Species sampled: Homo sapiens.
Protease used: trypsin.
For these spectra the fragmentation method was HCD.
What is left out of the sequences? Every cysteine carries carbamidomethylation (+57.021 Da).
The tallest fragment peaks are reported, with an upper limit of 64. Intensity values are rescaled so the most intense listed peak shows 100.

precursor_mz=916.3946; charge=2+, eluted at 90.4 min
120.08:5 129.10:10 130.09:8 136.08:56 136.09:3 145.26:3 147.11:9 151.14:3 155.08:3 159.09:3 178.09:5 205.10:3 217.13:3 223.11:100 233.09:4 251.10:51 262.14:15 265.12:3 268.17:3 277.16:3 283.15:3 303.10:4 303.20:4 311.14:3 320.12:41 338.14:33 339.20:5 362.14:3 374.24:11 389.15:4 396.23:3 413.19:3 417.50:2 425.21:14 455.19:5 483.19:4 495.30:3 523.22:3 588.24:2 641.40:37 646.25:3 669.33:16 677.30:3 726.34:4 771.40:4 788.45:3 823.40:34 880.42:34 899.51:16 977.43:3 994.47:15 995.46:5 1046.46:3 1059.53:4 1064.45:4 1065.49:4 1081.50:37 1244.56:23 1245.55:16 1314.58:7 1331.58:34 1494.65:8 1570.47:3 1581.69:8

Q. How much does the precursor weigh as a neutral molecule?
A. 1830.775 Da, which is the difference m/z − 1.00728 multiplied by 2.

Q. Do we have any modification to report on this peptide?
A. Yes, this peptide has deamidation on N15.

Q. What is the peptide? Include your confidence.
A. SYSYSYSNGPGPFYN(+0.98)K 99%

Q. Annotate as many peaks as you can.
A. y(1) = 147.11; y(2) = 262.14; y(3) = 425.21; y(5) = 669.33; y(6) = 726.34; y(7) = 823.40; y(8) = 880.42; y(9) = 994.47; y(10) = 1081.50; y(11) = 1244.56; y(12) = 1331.58; y(13) = 1494.65; y(14) = 1581.69; b(2) = 251.10; b(3) = 338.14; b(5) = 588.24; y(1)-H2O = 129.10; y(1)-NH3 = 130.09; y(9)-NH3 = 977.43; y(10)-NH3 = 1064.45; y(12)-NH3 = 1314.58; b(2)-H2O = 233.09; b(3)-H2O = 320.12; b(4)-H2O = 483.19; a(2) = 223.11; int GP = 155.08; int FY-CO = 283.15; int FY = 311.14; int PFYN(+0.98) = 523.22; int PGPFYN(+0.98) = 677.30; imm. F = 120.08; imm. Y = 136.08

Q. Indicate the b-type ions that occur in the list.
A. b2, b3 and b5.

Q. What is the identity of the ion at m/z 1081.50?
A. m/z 1081.50 is due to y(10), that is, the last 10 residues (SNGPGPFYNK), charge 1+.

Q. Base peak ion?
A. The signal at m/z 223.11 is annotated a(2): the first 2 residues (SY), charge 1+, minus CO.

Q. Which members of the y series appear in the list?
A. y1, y2, y3, y5, y6, y7, y8, y9, y10, y11, y12, y13 and y14.